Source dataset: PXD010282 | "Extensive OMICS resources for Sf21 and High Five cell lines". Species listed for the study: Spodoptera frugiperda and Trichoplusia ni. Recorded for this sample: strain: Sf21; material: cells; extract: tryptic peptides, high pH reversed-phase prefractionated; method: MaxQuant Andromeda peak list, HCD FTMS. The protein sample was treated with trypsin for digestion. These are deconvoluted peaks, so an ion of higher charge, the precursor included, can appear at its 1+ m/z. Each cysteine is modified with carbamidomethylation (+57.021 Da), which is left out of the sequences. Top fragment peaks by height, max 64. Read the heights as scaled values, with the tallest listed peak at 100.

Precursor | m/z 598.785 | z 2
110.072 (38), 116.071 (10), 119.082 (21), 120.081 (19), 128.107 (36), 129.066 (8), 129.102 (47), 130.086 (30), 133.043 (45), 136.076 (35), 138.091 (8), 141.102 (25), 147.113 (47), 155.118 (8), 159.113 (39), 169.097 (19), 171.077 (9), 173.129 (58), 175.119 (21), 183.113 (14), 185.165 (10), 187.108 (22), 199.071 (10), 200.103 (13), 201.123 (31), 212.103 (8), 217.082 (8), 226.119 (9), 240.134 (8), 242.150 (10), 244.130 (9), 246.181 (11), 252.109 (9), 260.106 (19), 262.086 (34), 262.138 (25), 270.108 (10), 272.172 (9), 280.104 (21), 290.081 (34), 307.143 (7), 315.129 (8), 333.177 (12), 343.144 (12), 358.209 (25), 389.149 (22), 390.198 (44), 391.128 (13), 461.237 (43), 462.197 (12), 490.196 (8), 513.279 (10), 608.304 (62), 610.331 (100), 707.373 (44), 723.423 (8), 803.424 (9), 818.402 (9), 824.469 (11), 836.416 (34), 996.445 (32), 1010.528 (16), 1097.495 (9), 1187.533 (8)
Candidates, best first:
1) VTCEVFAGADK 0.99
PTMs: only the fixed ones | Theoretical neutral mass: 1195.5543 Da | Intensity explained: 49% | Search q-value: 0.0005 | Observed mass: 1195.555 Da
Peak identities:
- F immonium, 120.081
- y1-H2O, 129.102
- y1-NH3, 130.086
- C(cam) immonium, 133.043
- y1, 147.113
- a2, 173.129
- b2-H2O, 183.113
- internal-AGA, 200.103
- b2, 201.123
- y2-H2O, 244.130
- y2, 262.138
- internal-AGAD, 315.129
- y3, 333.177
- b3-H2O, 343.144
- internal-CEV, 389.149
- y4, 390.198
- internal-TCE, 391.128
- y5, 461.237
- b4, 490.196
- y6, 608.304
- y7, 707.373
- y8-H2O, 818.402
- y8, 836.416
- y9, 996.445
- y10, 1097.495